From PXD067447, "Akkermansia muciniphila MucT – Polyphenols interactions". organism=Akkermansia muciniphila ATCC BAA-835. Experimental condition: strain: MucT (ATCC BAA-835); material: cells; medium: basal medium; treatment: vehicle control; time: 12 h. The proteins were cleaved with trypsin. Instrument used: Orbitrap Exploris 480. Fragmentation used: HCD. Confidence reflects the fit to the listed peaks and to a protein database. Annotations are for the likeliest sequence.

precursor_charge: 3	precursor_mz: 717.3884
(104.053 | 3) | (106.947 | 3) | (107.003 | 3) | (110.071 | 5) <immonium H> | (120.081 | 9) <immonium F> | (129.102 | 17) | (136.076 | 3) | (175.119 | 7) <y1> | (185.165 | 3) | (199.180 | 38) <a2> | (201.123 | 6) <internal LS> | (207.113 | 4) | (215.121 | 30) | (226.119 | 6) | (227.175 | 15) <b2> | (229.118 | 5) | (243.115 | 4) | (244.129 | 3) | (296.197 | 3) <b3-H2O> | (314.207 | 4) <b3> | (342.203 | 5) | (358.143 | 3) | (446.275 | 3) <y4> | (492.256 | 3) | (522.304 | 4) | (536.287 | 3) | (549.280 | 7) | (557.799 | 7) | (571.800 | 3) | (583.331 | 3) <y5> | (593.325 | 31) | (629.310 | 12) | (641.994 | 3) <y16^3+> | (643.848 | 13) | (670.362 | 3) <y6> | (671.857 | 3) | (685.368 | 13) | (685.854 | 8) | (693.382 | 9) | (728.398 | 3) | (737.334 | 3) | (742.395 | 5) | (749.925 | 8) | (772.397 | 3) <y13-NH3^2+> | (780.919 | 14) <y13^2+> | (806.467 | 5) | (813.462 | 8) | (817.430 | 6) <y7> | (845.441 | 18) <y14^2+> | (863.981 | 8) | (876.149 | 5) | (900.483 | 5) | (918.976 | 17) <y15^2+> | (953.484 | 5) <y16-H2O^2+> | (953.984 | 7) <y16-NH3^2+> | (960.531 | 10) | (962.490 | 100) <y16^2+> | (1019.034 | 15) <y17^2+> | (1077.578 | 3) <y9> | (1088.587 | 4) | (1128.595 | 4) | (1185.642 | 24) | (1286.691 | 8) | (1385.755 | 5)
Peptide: LLSFEEPTRFIFSHSALR
P(correct): 99%
PTMs: none; Formula: C100H152N26O27; Precursor error: +5.3 ppm; Explained intensity: 48%; Backbone bonds with an ion: 11 of 17; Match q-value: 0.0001; Protein match: Type III restriction protein res subunit (Amuc_1522, B2ULF6); Taxon: Akkermansia muciniphila; Measured neutral mass: 2149.143 Da; Residues the ladder does not order: E6-R9, F10-I11, S15-L17